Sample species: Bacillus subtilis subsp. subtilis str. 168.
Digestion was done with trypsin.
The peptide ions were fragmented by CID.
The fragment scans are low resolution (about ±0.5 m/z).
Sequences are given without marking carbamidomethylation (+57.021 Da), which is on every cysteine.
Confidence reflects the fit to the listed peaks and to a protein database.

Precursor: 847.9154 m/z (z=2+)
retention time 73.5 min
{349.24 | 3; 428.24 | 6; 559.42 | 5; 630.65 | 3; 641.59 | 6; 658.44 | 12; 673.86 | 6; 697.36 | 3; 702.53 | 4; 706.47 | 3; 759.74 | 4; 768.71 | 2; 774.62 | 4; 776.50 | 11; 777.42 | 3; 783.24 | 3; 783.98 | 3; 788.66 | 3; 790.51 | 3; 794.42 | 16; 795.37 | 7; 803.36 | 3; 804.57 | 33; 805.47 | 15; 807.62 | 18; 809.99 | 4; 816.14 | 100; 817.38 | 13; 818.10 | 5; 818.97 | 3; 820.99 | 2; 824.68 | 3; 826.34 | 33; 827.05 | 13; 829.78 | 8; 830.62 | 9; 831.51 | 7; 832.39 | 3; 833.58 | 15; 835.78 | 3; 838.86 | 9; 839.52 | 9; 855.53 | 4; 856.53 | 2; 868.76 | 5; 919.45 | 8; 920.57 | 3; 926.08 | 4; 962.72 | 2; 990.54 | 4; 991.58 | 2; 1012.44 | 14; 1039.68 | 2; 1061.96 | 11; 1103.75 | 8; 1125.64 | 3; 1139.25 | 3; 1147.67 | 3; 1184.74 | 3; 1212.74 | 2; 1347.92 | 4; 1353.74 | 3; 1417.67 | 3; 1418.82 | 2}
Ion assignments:
349.24 y3
776.50 y7
777.42 y7 M+1
804.57 b7
805.47 b7 M+1
838.86 parent-18(2+)
919.45 b8
920.57 b8 M+1
990.54 b9
991.58 b9 M+1
1103.75 b10
1125.64 y10
1212.74 y11
1417.67 b13
1418.82 b13 M+1
Plausible peptides:
  (carb)-ARVISM(ox)SDAINEAMK (80%)
Observed mass: 1693.816 Da